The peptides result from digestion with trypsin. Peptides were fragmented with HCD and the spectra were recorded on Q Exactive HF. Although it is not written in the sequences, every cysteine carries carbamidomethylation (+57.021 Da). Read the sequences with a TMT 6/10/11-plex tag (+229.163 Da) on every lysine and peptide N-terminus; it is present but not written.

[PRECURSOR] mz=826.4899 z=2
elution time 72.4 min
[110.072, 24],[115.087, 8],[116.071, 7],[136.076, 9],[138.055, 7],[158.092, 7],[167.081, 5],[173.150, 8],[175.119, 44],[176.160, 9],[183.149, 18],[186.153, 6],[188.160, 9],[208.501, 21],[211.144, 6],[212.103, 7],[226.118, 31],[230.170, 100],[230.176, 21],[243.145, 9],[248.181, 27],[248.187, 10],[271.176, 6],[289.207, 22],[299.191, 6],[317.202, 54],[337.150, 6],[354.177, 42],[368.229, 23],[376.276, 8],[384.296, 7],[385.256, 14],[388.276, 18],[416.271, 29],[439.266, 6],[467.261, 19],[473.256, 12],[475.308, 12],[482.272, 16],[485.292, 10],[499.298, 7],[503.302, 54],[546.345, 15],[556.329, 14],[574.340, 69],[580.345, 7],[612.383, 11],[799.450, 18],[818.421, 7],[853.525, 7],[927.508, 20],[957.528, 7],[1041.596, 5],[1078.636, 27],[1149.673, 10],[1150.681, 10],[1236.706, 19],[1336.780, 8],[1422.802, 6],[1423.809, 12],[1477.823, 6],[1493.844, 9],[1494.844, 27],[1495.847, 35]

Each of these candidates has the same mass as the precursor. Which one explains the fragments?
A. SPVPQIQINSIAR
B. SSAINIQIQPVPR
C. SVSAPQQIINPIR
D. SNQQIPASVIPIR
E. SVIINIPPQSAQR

SVSAPQQIINPIR, labeled C. b and y ions matched to peaks: 2 for A, 2 for B, 14 for C, 3 for D and 4 for E.

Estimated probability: 99%
Peak annotations:
ion	m/z
intact tag	230.170
b4+	574.340
b3+	503.302
b1+	317.202
y1+	175.119
PQQ internal	354.177
PQ internal	226.118
b2+	416.271
y9+	1078.636
y3-NH3+	368.229
a1+	289.207
b7+	927.508
y11+	1236.706
PQQI internal	467.261
b6+	799.450
PI-CO internal	183.149
a2+	388.276
y4-NH3+	482.272
a4+	546.345
b4-H2O+	556.329
y3+	385.256
a3+	475.308
y5+	612.383
y10+ 13C	1150.681
y10+	1149.673
b3-H2O+	485.292
PQQII internal	580.345
NP internal	212.103
y1-NH3+	158.092
y4+	499.298
y7+	853.525
y2-NH3+	271.176
PI internal	211.144